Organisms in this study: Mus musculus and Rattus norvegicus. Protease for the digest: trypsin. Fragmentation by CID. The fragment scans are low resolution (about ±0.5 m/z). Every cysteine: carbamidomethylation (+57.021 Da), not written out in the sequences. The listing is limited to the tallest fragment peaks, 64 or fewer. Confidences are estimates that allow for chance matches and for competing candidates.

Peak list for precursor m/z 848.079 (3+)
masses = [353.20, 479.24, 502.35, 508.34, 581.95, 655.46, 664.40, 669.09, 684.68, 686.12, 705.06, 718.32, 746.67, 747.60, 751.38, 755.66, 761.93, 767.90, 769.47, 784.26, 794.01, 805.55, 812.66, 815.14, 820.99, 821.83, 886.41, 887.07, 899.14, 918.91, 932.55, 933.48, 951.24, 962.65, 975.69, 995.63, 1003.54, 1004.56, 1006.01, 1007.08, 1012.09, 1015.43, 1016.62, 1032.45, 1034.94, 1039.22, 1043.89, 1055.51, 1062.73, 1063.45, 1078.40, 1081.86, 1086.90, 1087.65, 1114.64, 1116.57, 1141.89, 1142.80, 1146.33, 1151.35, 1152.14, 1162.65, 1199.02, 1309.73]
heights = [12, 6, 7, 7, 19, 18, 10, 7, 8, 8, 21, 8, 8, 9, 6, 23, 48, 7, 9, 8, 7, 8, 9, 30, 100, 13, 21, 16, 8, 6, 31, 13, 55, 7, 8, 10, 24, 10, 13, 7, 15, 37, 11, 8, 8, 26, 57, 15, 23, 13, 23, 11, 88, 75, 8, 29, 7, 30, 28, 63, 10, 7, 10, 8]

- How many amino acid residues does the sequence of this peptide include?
  22 residues long.

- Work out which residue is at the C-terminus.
  It is lysine (K).

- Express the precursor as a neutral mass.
  Take the m/z, subtract 1.00728, multiply what remains by 3, and you get 2541.215 Da.

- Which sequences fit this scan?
  QLQSGQEYVFFVLAVM[Oxidation]DHAESK [almost certain]

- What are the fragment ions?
  - 353.20: b3-NH3
- 502.35: y9++
- 655.46: b11-H2O++
- 664.40: b11++
- 705.06: b12-H2O++
- 746.67: y13-H2O++
- 755.66: y13++
- 767.90: y20+++
- 886.41: y15++
- 932.55: y8
- 933.48: y8 isotope
- 951.24: y16++
- 1003.54: y9
- 1004.56: y9 isotope
- 1015.43: y17++
- 1043.89: y18++
- 1055.51: b18++
- 1086.90: y19++
- 1116.57: y10
- 1146.33: b20-H2O++
- 1151.35: y20++
- 1162.65: b10-H2O
- 1309.73: b11-H2O

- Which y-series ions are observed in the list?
  y8, y9, y10, y13, y15, y16, y17, y18, y19 and y20.